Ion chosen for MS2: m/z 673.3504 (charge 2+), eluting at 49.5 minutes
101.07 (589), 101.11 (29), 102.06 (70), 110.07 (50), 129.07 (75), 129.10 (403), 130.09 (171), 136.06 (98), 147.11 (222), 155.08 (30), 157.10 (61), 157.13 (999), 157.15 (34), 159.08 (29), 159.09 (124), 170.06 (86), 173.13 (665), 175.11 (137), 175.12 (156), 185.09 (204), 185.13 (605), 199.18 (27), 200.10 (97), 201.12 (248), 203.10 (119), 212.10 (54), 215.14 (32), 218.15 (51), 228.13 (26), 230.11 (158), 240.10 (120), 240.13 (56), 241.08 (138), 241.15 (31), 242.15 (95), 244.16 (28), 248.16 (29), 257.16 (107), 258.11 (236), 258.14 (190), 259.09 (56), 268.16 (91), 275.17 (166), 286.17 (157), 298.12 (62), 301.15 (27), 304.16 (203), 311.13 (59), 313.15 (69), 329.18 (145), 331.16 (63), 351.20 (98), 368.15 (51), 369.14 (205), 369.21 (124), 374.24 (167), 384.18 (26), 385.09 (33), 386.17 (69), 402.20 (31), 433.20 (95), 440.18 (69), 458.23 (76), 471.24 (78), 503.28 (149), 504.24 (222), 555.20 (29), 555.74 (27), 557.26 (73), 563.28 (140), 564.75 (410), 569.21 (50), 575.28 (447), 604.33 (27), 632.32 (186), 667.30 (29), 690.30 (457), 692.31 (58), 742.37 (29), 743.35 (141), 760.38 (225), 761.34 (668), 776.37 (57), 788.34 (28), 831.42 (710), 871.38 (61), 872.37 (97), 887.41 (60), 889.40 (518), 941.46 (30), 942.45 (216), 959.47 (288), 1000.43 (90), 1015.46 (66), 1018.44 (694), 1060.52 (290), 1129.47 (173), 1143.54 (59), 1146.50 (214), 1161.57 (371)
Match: AITTQAQEEVQK, high, 99%
Chemical formula: C56H96N16O22
Calculated monoisotopic mass: 1344.6885 Da
Mass error: -1.7 ppm
Explained intensity: 43%
Cleavages seen: 10 of 11
Precursor neutral mass: 1344.686 Da
Marked peaks:
157.13 a2
831.42 y7
185.13 b2
101.07 immonium Q
129.10 y1-H2O
1161.57 y10
1060.52 y9
959.47 y8
760.38 y6
147.11 y1
942.45 y8-NH3
258.14 y2-NH3
632.32 y5
130.09 y1-NH3
374.24 y3
275.17 y2
286.17 b3
503.28 y4
743.35 y6-NH3
369.21 b4-H2O
257.16 y2-H2O
268.16 b3-H2O
471.24 y8-H2O^2
102.06 immonium E
313.15 internal-TTQ-H2O
331.16 internal-TTQ
402.20 internal-TTQA
941.46 y8-H2O
742.37 y6-H2O
101.11 immonium K
301.15 internal-TQA
Probably mixed in: SLQEQADAAEER, charge 2, m/z 673.81; its peaks: b2 201.12, y2 304.16, b3 329.18, y3 433.20, b4 458.23, y4 504.24, y5 575.28, y6 690.30, y7 761.34, y8 889.40, y9 1018.44, y10 1146.50

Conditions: Organisms in this study: Macaca mulatta and Rattus norvegicus. The sample was digested using trypsin. Spectra from Q Exactive.